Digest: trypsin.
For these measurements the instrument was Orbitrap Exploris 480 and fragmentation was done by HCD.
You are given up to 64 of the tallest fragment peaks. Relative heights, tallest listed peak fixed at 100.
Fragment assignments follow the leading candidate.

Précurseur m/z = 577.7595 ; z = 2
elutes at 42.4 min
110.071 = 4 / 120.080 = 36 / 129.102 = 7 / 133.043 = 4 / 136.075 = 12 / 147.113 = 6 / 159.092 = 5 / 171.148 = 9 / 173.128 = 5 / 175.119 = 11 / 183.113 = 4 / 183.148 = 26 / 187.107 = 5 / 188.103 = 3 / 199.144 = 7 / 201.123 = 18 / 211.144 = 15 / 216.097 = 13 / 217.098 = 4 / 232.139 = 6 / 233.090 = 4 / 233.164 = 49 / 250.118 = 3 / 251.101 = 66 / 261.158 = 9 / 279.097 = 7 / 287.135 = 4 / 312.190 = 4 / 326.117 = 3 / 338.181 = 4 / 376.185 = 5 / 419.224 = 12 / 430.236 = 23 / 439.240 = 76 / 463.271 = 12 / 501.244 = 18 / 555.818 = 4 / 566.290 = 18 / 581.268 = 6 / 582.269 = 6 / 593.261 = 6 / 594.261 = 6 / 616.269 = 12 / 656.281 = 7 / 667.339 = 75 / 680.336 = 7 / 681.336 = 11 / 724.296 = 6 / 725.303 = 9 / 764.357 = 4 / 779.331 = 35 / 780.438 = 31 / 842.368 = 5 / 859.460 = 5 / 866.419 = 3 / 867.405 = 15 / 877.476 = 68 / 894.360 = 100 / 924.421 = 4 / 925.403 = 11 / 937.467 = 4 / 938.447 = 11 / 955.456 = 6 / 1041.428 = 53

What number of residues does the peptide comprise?
Residue count: 8.

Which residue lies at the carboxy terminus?
R = arginine.

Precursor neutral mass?
Using (m/z − 1.00728) × 2, the mass is 1153.504 Da.

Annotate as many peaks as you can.
175.119 [y(1)+], 338.181 [y(2)+], 501.244 [y(3)+], 616.269 [y(4)+], 779.331 [y(5)+], 894.360 [y(6)+], 1041.428 [y(7)+], 261.158 [b(2)+], 376.185 [b(3)+], 233.164 [a(2)+], 120.080 [F immonium], 136.075 [Y immonium]

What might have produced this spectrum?
IFDYDYYR
ID confidence: high, 99%

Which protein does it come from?
RNA-binding protein Raly (RALY, Q9UKM9), residues 113 to 120.

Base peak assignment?
The ion observed at m/z 894.360 is y(6)+. It represents the last 6 residues (DYDYYR), charge 1+.

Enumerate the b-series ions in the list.
b2 and b3.

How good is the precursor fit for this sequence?
The m/z should be 577.7613 in theory, so the error is -3.1 ppm.